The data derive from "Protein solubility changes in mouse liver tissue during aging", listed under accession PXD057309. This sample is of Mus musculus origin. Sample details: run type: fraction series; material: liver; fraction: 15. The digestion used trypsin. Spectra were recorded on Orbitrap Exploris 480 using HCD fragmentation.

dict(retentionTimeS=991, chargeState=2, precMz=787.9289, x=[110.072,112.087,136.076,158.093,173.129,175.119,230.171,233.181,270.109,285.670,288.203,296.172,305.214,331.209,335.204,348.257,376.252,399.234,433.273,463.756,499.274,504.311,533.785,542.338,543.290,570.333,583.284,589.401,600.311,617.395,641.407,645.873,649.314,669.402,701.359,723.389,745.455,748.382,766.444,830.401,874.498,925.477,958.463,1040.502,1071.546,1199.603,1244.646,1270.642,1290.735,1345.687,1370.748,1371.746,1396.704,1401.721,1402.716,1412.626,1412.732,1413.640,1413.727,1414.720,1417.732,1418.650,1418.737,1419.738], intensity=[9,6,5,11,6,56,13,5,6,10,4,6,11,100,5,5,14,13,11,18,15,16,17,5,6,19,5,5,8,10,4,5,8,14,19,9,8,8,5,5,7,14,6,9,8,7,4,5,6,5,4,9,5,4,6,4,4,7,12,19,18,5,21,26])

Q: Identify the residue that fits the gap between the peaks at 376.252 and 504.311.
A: The difference is 128.059, which corresponds to glutamine (Q), residue mass 128.059.

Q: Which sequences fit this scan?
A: (+304.21)-AQLQETGPDGVR (firm)

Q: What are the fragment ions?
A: imm(R-NH3) 112.087, y1-NH3 158.093, y1 175.119, internal GPD 270.109, intact tag 305.214, y3 331.209, a1 348.257, b1 376.252, b2 504.311, y5 543.290, y6-NH3 583.284, a3 589.401, y6 600.311, b3 617.395, y7 701.359, b4 745.455, y8 830.401, b5 874.498, y9 958.463, y10 1071.546, y11 1199.603, b9 1244.646
Probable co-eluting peptide: (+304.21)-NDDVINSSSYR (2+, m/z 787.39): b3 649.314, b4 748.382, y8 925.477, y9 1040.502